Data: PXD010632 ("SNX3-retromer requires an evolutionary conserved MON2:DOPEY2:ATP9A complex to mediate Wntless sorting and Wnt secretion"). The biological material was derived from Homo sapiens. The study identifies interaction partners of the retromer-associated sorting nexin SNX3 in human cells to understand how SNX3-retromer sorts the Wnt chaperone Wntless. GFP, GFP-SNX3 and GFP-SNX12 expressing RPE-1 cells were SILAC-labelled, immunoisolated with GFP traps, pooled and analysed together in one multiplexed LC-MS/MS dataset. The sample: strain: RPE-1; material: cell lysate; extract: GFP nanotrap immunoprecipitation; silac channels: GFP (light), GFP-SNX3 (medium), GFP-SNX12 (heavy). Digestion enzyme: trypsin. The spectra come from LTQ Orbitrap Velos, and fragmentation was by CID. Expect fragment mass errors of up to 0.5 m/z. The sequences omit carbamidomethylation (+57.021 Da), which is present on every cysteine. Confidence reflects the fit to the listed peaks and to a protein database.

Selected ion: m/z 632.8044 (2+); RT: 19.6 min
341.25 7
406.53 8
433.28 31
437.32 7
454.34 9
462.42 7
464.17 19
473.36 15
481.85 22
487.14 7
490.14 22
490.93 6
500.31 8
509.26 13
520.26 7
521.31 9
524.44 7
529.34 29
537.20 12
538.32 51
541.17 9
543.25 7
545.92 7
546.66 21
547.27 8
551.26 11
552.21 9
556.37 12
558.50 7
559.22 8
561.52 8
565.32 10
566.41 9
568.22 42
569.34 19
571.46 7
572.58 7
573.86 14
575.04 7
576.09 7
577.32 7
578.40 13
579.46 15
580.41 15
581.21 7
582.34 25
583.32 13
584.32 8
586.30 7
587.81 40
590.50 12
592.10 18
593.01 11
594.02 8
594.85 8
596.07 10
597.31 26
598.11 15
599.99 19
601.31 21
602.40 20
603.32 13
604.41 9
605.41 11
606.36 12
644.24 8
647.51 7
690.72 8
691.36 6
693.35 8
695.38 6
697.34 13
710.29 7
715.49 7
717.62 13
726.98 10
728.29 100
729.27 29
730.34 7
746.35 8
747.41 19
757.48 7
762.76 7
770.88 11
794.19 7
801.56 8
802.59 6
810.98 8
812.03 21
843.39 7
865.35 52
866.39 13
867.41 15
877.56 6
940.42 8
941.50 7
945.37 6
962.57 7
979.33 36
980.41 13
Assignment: TALNHCNLCR(+6.02)
Confidence in the match: very strong, 99%
Modified residues: a heavy SILAC label on R10
Mass error: +2.7 ppm
Bonds covered: 6 of 9
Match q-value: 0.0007
Protein: Dynamin-like GTPase OPA1, mitochondrial (OPA1, O60313)
Species: Homo sapiens
Neutral mass: 1263.594 Da
Order not shown by the fragments: T1-L3, C9-R10
Peak identities: 341.25 -> y2 | 433.28 -> y6++ | 454.34 -> y3 | 520.26 -> b5-NH3 | 537.20 -> b5 | 568.22 -> y4 | 569.34 -> y4 M+1 | 697.34 -> b6 | 728.29 -> y5 | 729.27 -> y5 M+1 | 794.19 -> b7-NH3 | 865.35 -> y6 | 866.39 -> y6 M+1 | 979.33 -> y7 | 980.41 -> y7 M+1